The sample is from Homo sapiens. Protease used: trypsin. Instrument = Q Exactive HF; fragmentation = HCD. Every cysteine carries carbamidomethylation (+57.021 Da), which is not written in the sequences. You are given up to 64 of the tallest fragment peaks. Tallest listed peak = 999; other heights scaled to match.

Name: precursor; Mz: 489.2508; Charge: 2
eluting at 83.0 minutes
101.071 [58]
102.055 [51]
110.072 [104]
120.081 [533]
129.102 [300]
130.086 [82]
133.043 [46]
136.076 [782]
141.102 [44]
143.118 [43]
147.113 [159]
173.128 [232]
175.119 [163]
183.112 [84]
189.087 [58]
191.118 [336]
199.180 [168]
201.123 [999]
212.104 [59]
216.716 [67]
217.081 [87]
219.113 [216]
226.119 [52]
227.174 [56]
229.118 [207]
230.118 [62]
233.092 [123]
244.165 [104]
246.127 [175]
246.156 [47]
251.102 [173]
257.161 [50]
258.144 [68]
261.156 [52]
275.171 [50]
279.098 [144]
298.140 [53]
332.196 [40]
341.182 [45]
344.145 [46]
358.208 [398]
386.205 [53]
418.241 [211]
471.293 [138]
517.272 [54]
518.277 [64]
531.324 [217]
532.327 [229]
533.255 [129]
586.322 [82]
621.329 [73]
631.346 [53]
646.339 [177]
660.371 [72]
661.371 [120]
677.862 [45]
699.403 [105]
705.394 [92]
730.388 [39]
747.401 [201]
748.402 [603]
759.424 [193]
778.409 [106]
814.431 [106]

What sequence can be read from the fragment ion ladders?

The precursor at m/z 489.2508 with charge 2+ has a neutral mass of 976.487 Da.

The y ions, taken from the C-terminus, build up from water plus a proton (19.018):
y1 147.113: +128.095 = K
y2 261.156: +114.043 = N
y3 358.208: +97.052 = P
y4 471.293: +113.085 = L/I
y5 586.322: +115.029 = D
y6 699.403: +113.081 = L/I
y7 814.431: +115.028 = D
Going from the last y ion to the whole peptide (MH+): 163.06 = Y

YDIDLPNK matches; calculated mass 976.487 Da. The mass differences alone cannot distinguish L from I.

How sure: 0.99
Explained peaks: 129.102 (y1-H2O) | 130.086 (y1-NH3) | 136.076 (immonium Y) | 147.113 (y1) | 251.102 (a2) | 261.156 (y2) | 279.098 (b2) | 341.182 (y3-NH3) | 344.145 (DID internal) | 358.208 (y3) | 471.293 (y4) | 586.322 (y5) | 699.403 (y6) | 814.431 (y7)
Further peaks fit a co-eluting peptide: DLSELGSVR/2 at m/z 488.26, with 175.119 (y1) | 229.118 (b2) | 418.241 (y4) | 531.324 (y5) | 660.371 (y6) | 747.401 (y7)